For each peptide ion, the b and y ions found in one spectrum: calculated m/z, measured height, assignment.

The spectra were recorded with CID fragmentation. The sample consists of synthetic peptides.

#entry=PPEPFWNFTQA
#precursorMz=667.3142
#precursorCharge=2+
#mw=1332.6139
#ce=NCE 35
"218.114","4.8" "y2";"319.161","14.4" "y3";"324.155","14.8" "b3"
"466.230","27.1" "y4";"568.277","31.6" "b5";"580.273","41.0" "y5"
"754.356","100.0" "b6";"766.352","8.8" "y6";"868.399","27.2" "b7"
"1010.473","25.7" "y8";"1015.467","54.1" "b8";"1116.515","37.0" "b9"

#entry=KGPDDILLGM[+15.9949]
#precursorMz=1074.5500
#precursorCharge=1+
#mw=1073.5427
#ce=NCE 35
"336.159","1.1" "y3";"398.203","9.5" "b4";"449.243","2.5" "y4"
"513.230","17.5" "b5";"562.327","2.4" "y5";"626.314","18.8" "b6"
"677.354","1.5" "y6";"739.398","34.6" "b7";"792.381","0.2" "y7"
"852.483","100.0" "b8";"889.434","5.6" "y8";"909.504","40.5" "b9"
"946.455","19.8" "y9"

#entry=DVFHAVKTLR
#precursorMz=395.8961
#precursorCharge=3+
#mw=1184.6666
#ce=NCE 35
"175.119","2.0" "y1";"195.129","1.1" "y3(2+)";"215.103","8.6" "b2"
"250.119","0.3" "b4(2+)";"259.176","1.1" "y4(2+)";"288.203","1.4" "y2"
"308.711","1.0" "y5(2+)";"335.171","0.6" "b6(2+)";"344.229","2.8" "y6(2+)"
"362.171","0.7" "b3";"389.251","7.1" "y3";"399.219","0.1" "b7(2+)"
"412.759","11.2" "y7(2+)";"486.293","100.0" "y8(2+)";"499.230","1.1" "b4"
"506.285","0.9" "b9(2+)";"517.346","2.3" "y4";"535.827","0.9" "y9(2+)"
"570.267","0.8" "b5";"616.414","1.5" "y5";"669.336","2.1" "b6"
"687.451","4.0" "y6";"797.430","0.3" "b7";"824.510","0.1" "y7"
"898.478","0.1" "b8"

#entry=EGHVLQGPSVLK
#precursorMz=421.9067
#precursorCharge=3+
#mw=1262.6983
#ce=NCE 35
"147.113","7.3" "y1";"180.136","0.7" "y3(2+)";"187.071","1.6" "b2"
"212.103","0.5" "b4(2+)";"223.652","0.9" "y4(2+)";"260.197","9.4" "y2"
"268.645","16.7" "b5(2+)";"272.179","46.0" "y5(2+)";"300.689","25.5" "y6(2+)"
"324.130","90.7" "b3";"332.674","21.7" "b6(2+)";"359.265","6.1" "y3"
"361.185","11.8" "b7(2+)";"364.719","12.6" "y7(2+)";"423.199","0.1" "b4"
"446.297","15.7" "y4";"453.227","2.7" "b9(2+)";"470.795","2.6" "y9(2+)"
"502.762","3.4" "b10(2+)";"536.283","15.3" "b5";"539.324","3.0" "y10(2+)"
"543.350","75.8" "y5";"559.304","5.3" "b11(2+)";"567.835","5.7" "y11(2+)"
"600.372","100.0" "y6";"664.341","5.5" "b6";"721.363","5.0" "b7"
"728.430","3.3" "y7";"905.448","0.1" "b9";"1004.516","0.2" "b10"

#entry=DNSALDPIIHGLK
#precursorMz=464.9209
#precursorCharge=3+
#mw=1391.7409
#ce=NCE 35
"147.113","0.6" "y1";"159.113","0.3" "y3(2+)";"227.642","0.7" "y4(2+)"
"230.077","19.1" "b2";"260.197","0.3" "y2";"284.184","1.1" "y5(2+)"
"317.109","4.7" "b3";"317.218","4.7" "y3";"340.726","0.5" "y6(2+)"
"388.146","4.3" "b4";"389.253","59.4" "y7(2+)";"446.766","15.2" "y8(2+)"
"501.230","1.5" "b5";"503.308","49.9" "y9(2+)";"538.772","27.2" "b10(2+)"
"538.827","27.2" "y10(2+)";"567.283","6.8" "b11(2+)";"567.361","6.8" "y5"
"582.343","100.0" "y11(2+)";"616.257","2.7" "b6";"623.825","0.9" "b12(2+)"
"639.364","1.1" "y12(2+)";"680.445","0.4" "y6";"713.310","0.3" "b7"
"777.498","2.5" "y7";"826.394","0.2" "b8";"892.525","0.8" "y8"

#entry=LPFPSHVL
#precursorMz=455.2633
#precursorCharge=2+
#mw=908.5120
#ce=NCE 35
"132.102","0.5" "y1";"211.144","11.2" "b2";"228.134","0.2" "y4(2+)"
"231.170","4.7" "y2";"276.661","2.2" "y5(2+)";"340.182","10.9" "b6(2+)"
"350.195","34.8" "y6(2+)";"358.213","12.8" "b3";"368.229","1.5" "y3"
"389.716","47.7" "b7(2+)";"398.721","100.0" "y7(2+)";"455.261","0.6" "y4"
"455.265","0.6" "b4";"542.297","0.5" "b5";"552.314","39.1" "y5"
"679.356","24.5" "b6";"699.382","29.7" "y6";"778.425","4.3" "b7"
"796.435","7.2" "y7"

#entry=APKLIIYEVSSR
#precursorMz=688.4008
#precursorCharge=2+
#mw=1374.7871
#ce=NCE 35
"262.151","4.3" "y2";"297.192","8.6" "b3";"349.183","6.7" "y3"
"410.276","26.9" "b4";"427.224","1.1" "y7(2+)";"448.251","11.7" "y4"
"464.779","0.4" "b8(2+)";"483.766","0.5" "y8(2+)";"514.313","0.4" "b9(2+)"
"523.360","31.1" "b5";"540.308","1.0" "y9(2+)";"577.294","13.8" "y5"
"601.345","0.5" "b11(2+)";"604.356","100.0" "y10(2+)";"636.444","28.5" "b6"
"652.882","21.0" "y11(2+)";"740.357","43.1" "y6";"799.508","9.2" "b7"
"853.441","63.6" "y7";"928.550","6.8" "b8";"966.525","62.2" "y8"
"1027.619","6.1" "b9";"1079.609","32.8" "y9";"1114.651","3.6" "b10"
"1201.683","1.1" "b11";"1207.704","5.3" "y10";"1304.757","0.1" "y11"

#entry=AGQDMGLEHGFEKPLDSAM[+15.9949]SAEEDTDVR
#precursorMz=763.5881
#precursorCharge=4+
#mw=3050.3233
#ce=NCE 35
"257.124","1.9" "b3";"274.187","15.7" "y2";"303.148","0.4" "y5(2+)"
"367.669","1.7" "y6(2+)";"372.151","4.6" "b4";"389.214","9.5" "y3"
"432.191","6.4" "y7(2+)";"467.547","4.0" "b13(3+)";"467.709","4.0" "y8(2+)"
"470.203","3.1" "b9(2+)";"490.262","13.9" "y4";"498.714","2.8" "b10(2+)"
"503.192","5.3" "b5";"511.225","5.1" "y9(2+)";"537.593","2.9" "b15(3+)"
"560.213","2.9" "b6";"572.248","4.0" "b11(2+)";"575.935","10.1" "b16(3+)"
"584.743","15.6" "y10(2+)";"604.946","36.1" "b17(3+)";"605.289","36.1" "y5"
"620.262","4.4" "y11(2+)";"628.625","11.4" "b18(3+)";"636.769","7.5" "b12(2+)"
"636.955","7.5" "y17(3+)";"673.297","7.6" "b7";"700.817","60.7" "b13(2+)"
"704.984","3.5" "y19(3+)";"706.647","42.1" "b20(3+)";"721.291","8.4" "y13(2+)"
"734.332","59.4" "y6";"749.343","8.3" "b14(2+)";"750.671","12.2" "y20(3+)"
"773.340","9.1" "b22(3+)";"793.685","1.4" "y21(3+)";"802.340","3.2" "b8"
"805.885","4.7" "b15(2+)";"816.354","9.1" "b23(3+)";"831.380","3.2" "y22(3+)"
"863.374","100.0" "y7";"863.399","100.0" "b16(2+)";"888.379","24.2" "b25(3+)"
"890.407","4.8" "y16(2+)";"906.915","2.4" "b17(2+)";"926.722","49.9" "b26(3+)"
"932.409","15.6" "y25(3+)";"934.411","17.6" "y8";"939.399","2.8" "b9"
"942.433","52.3" "b18(2+)";"959.745","37.1" "b27(3+)";"1015.951","43.9" "b19(2+)"
"1021.443","22.9" "y9";"1028.462","2.9" "y18(2+)";"1056.973","1.7" "y19(2+)"
"1059.467","21.0" "b20(2+)";"1094.985","35.8" "b21(2+)";"1125.503","0.6" "y20(2+)"
"1143.489","1.6" "b11";"1168.479","2.2" "y10";"1190.024","0.3" "y21(2+)"
"1239.516","0.8" "y11";"1246.566","0.3" "y22(2+)";"1272.531","1.7" "b12"
"1281.542","2.3" "b24(2+)";"1340.597","0.2" "y24(2+)";"1389.579","1.6" "b26(2+)"
"1400.626","0.7" "b13";"1441.575","0.2" "y13";"1725.790","0.1" "b16"

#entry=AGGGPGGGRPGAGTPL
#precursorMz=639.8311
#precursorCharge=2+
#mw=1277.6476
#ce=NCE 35
"186.087","0.1" "b3";"229.155","39.2" "y2";"243.109","0.9" "b4"
"330.202","1.5" "y3";"334.167","0.1" "b9(2+)";"340.162","1.2" "b5"
"382.694","0.2" "b10(2+)";"387.224","0.8" "y4";"397.183","2.6" "b6"
"413.233","0.1" "y9(2+)";"446.723","0.6" "b12(2+)";"454.204","1.6" "b7"
"458.261","0.4" "y5";"470.254","0.1" "y11(2+)";"475.234","0.5" "b13(2+)"
"511.226","1.7" "b8";"515.282","0.2" "y6";"518.780","40.2" "y12(2+)"
"525.757","20.3" "b14(2+)";"547.291","10.8" "y13(2+)";"574.284","6.1" "b15(2+)"
"575.802","8.2" "y14(2+)";"604.313","2.6" "y15(2+)";"612.335","31.5" "y7"
"667.327","35.5" "b9";"764.380","0.6" "b10";"768.436","3.4" "y8"
"821.401","1.9" "b11";"825.458","9.8" "y9";"882.479","10.1" "y10"
"892.438","9.0" "b12";"939.501","3.3" "y11";"949.460","3.9" "b13"
"1036.553","4.7" "y12";"1050.508","100.0" "b14";"1093.575","0.2" "y13"
"1150.596","0.1" "y14";"1207.618","0.1" "y15"

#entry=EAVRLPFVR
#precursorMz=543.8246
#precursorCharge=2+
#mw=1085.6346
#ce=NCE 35
"175.119","30.4" "y1";"201.087","6.3" "b2";"259.658","1.0" "y4(2+)"
"274.187","3.8" "y2";"285.174","0.7" "b5(2+)";"300.155","3.4" "b3"
"316.200","1.6" "y5(2+)";"333.700","3.6" "b6(2+)";"394.250","5.6" "y6(2+)"
"407.235","2.8" "b7(2+)";"421.256","16.9" "y3";"443.785","11.0" "y7(2+)"
"456.257","25.3" "b4";"479.303","100.0" "y8(2+)";"518.309","81.2" "y4"
"569.341","10.5" "b5";"631.393","45.0" "y5";"666.393","2.5" "b6"
"787.494","1.3" "y6";"813.462","22.4" "b7";"886.562","1.2" "y7"
"912.530","48.0" "b8";"957.599","0.6" "y8"

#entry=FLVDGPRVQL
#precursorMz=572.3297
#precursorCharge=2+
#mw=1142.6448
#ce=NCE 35
"260.160","5.5" "y2";"261.160","27.5" "b2";"335.206","1.1" "y6(2+)"
"359.229","6.2" "y3";"360.228","63.1" "b3";"392.719","0.8" "y7(2+)"
"393.219","0.8" "b7(2+)";"442.253","18.3" "y8(2+)";"475.255","6.8" "b4"
"506.782","100.0" "b9(2+)";"515.330","19.0" "y4";"532.277","5.2" "b5"
"612.383","4.3" "y5";"629.329","1.2" "b6";"669.404","11.8" "y6"
"784.431","16.4" "y7";"785.430","16.8" "b7";"883.500","19.4" "y8"
"884.499","11.9" "b8";"996.584","1.3" "y9";"1012.557","7.1" "b9"

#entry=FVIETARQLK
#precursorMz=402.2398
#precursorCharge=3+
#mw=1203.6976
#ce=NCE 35
"147.113","0.1" "y1";"247.144","9.8" "b2";"260.197","0.1" "y2"
"272.682","0.1" "y4(2+)";"308.200","0.1" "y5(2+)";"358.724","1.1" "y6(2+)"
"360.228","0.4" "b3";"388.255","0.1" "y3";"423.246","3.0" "y7(2+)"
"473.261","0.1" "b8(2+)";"479.788","100.0" "y8(2+)";"489.271","0.1" "b4"
"529.322","8.6" "y9(2+)";"529.803","8.6" "b9(2+)";"544.357","0.7" "y4"
"590.318","0.1" "b5";"615.394","0.1" "y5";"661.356","0.1" "b6"
"716.441","0.2" "y6";"845.484","0.1" "y7";"945.515","0.1" "b8"